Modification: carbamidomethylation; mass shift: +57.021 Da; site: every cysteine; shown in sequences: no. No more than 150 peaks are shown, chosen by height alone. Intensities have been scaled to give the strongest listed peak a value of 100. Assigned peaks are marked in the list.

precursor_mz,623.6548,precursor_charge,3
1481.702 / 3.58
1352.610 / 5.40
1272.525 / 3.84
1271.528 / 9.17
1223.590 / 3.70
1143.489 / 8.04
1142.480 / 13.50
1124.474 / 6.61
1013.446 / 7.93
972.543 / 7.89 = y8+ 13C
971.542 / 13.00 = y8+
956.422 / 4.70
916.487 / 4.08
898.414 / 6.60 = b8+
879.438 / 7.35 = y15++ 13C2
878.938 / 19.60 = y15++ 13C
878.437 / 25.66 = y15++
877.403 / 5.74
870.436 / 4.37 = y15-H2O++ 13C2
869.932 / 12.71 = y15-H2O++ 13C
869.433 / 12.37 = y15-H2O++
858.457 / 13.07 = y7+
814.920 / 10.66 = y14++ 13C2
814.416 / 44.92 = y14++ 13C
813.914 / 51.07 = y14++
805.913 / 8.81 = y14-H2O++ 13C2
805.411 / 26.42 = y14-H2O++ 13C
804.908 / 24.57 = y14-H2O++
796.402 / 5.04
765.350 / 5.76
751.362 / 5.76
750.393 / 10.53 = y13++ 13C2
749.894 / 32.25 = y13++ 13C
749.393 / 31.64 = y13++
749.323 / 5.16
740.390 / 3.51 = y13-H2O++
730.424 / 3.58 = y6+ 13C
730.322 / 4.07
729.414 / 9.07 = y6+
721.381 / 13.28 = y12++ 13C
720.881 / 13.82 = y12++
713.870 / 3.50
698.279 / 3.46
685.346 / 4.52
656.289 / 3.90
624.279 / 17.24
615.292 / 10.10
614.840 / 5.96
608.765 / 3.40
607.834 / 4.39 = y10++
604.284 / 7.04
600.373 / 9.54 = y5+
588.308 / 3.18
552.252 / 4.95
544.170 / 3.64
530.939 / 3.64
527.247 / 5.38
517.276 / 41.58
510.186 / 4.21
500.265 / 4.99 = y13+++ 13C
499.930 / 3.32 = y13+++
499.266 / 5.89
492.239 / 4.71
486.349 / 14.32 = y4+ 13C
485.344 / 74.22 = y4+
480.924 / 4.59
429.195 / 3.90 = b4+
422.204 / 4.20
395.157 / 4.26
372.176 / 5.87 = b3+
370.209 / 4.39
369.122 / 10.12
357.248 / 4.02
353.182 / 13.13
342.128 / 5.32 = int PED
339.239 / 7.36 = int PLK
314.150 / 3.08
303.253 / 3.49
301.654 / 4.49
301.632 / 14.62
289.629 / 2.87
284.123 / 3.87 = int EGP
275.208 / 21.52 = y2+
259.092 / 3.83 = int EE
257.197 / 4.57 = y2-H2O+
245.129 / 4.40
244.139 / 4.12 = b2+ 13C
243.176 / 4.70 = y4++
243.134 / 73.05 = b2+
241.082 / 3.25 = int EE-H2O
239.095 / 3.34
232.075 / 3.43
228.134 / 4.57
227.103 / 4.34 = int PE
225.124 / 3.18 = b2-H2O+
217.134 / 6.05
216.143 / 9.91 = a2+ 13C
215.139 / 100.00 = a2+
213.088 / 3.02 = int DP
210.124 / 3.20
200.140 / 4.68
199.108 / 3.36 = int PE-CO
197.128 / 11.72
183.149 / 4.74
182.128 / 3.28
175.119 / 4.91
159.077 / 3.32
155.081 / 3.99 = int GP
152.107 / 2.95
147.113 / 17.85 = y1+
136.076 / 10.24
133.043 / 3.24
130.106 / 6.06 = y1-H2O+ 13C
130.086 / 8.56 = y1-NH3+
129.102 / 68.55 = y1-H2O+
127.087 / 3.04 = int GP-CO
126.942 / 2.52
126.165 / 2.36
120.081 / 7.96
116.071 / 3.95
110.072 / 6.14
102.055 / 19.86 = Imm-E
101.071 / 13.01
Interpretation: LEEGPEDKLEEDPLKK
Chance of being right: 99%
Alternative assignments: n/a
Modifications: none | Calculated mass: 1867.9415 Da | Intensity explained: 68% | Protein: Alpha-2-antiplasmin isoform X1 (serpinf2.L, A0A1L8HD88)

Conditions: This sample is of Xenopus laevis origin. The sample: material: calvaria bone (frontoparietal); time: stage NF60 (metamorphic tadpole). Protein cleavage by trypsin. The mass spectrometer used was Q Exactive HF-X, with HCD as the fragmentation method.